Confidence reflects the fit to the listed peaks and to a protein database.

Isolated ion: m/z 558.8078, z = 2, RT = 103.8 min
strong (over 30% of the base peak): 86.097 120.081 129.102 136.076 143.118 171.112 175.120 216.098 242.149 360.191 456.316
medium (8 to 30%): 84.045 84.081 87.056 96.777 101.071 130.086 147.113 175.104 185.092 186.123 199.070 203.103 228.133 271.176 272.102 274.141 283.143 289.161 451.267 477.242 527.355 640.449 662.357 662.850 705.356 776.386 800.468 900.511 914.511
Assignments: 147.113 y1 +K, 456.316 y4 +PIV, 527.355 y5 +A, 800.468 y7 +C[Carbamidomethyl]L, 914.511 y8 +N, 203.103 b2 +TT, 129.102 y1-H2O, 130.086 y1-NH3, 185.092 b2-H2O, 84.081 K-NH3 immonium, 86.097 L/I immonium, 87.056 N immonium
Best match: TTNC[Carbamidomethyl]LAPIVK (confidence 0.99)
PTMs: carbamidomethylation on C4 | Elemental formula: C48H85N13O15S | Intensity explained: 31% | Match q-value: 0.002 | Residues whose order the peaks leave open: C4-L5, P7-V9

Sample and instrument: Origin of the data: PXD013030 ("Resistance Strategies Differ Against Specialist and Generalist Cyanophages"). Conditions of this sample: organism: Synechococcus; treatment: cyanophage infection. Enzyme used for proteolysis: trypsin. Acquisition: HCD on Q Exactive.